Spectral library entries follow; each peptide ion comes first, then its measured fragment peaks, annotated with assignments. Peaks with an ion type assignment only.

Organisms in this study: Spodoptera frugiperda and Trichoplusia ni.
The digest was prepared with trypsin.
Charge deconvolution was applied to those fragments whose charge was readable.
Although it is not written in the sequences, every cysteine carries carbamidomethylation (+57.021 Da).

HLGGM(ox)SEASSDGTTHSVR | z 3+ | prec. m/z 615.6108
110.0716 9999 "immonium H"
159.0769 672 "int(AS)"
175.1191 2724 "y(1)+"
199.0713 1148 "int(SE-H2O)"
217.0820 1099 "int(SE)"
223.1554 5351 "a(2)+"
249.6428 1481 "y(4)++"
251.1503 5668 "b(2)+"
290.1608 835 "b(3)-H2O+"
361.2201 3115 "y(3)+"
365.1930 659 "b(4)+"
498.2788 2863 "y(4)+"
512.2286 2846 "b(5)+"
581.2501 915 "b(6)-H2O+"
599.2560 1011 "b(6)+"
599.3273 982 "y(5)+"
664.3058 1150 "b(7)-CH4SO+"
710.2913 3164 "b(7)-H2O+"
728.3027 2312 "b(7)+"
735.3402 1288 "b(8)-CH4SO+"
739.3843 1105 "y(7)-H2O+"
757.3965 7841 "y(7)+"
799.3411 1621 "b(8)+"
854.3900 743 "y(17)++"
872.4225 3549 "y(8)+"
959.4537 4177 "y(9)+"
1028.4679 1131 "y(10)-H2O+"
1046.4846 5283 "y(10)+"
1117.5258 2479 "y(11)+"
Probability: 0.99